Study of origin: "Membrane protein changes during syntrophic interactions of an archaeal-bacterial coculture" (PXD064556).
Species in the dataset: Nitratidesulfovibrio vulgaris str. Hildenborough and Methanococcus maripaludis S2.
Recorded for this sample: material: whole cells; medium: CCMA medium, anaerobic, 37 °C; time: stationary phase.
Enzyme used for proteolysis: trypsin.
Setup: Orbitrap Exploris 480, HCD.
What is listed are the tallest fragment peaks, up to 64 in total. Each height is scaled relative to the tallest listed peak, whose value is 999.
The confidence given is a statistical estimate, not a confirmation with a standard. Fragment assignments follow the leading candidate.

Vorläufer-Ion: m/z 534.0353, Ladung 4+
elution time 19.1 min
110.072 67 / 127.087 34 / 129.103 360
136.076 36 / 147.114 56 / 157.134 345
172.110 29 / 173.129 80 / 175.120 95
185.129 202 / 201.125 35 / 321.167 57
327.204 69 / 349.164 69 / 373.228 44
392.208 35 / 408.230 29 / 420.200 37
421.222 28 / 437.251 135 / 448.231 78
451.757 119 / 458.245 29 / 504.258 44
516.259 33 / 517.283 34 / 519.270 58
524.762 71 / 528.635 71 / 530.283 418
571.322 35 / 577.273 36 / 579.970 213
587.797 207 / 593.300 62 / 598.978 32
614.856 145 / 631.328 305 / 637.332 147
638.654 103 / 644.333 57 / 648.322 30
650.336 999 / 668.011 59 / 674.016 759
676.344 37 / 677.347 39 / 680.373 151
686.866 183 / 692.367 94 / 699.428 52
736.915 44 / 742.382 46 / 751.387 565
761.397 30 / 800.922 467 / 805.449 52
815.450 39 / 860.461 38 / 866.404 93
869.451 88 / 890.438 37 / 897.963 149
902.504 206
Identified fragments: 110.072: imm. H | 157.134: a2 | 175.120: y1 | 185.129: b2 | 349.164: int GPGH | 437.251: y8++ | 458.245: y13+++ | 530.283: y10++ | 579.970: y16+++ | 587.797: y11++ | 598.978: y17+++ | 631.328: y18+++ | 637.332: y12++ | 650.336: y19+++ | 674.016: y20+++ | 686.866: y13++ | 742.382: y14-H2O++ | 751.387: y14++ | 761.397: b8 | 800.922: y15++ | 860.461: b9 | 869.451: y16++ | 897.963: y17++
Rank 1: LAGPGHVEVVDGEGTRELAAR
Confidence: 0.99
PTMs: none
Calculated monoisotopic mass: 2132.0974 Da
Precursor error: +6.9 ppm
Explained intensity: 67%
Protein's organism: Nitratidesulfovibrio vulgaris
Residues whose order the peaks leave open: G12-E13, G14-A20